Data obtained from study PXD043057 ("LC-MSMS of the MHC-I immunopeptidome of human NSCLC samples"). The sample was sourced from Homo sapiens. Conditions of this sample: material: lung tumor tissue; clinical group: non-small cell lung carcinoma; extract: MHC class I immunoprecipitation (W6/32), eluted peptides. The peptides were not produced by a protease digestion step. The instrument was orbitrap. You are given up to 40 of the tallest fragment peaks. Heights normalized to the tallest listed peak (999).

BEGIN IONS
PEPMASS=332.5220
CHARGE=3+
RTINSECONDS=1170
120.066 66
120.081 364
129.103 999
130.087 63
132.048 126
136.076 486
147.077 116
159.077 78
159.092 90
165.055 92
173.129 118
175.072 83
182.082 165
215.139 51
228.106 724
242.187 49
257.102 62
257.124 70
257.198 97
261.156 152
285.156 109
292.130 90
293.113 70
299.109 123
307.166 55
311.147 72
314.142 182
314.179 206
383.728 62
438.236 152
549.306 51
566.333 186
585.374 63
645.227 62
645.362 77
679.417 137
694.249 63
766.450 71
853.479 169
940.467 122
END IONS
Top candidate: AASSLKKQY
Estimated probability: 0.99
Modified residues: none; Elemental formula: C44H74N12O14; Theoretical neutral mass: 994.5447 Da; Matched intensity: 27%; Backbone bonds with an ion: 6 of 8; Neutral mass: 994.544 Da; Stretches of unproven order: K7-Q8
Explained peaks: imm Y (136.076) | y1+ (182.082) | y2-H2O+ (292.130) | y2-NH3+ (293.113) | y6++ (383.728) | y3+ (438.236) | y4-NH3+ (549.306) | y4+ (566.333) | y5+ (679.417) | y6+ (766.450) | y7+ (853.479)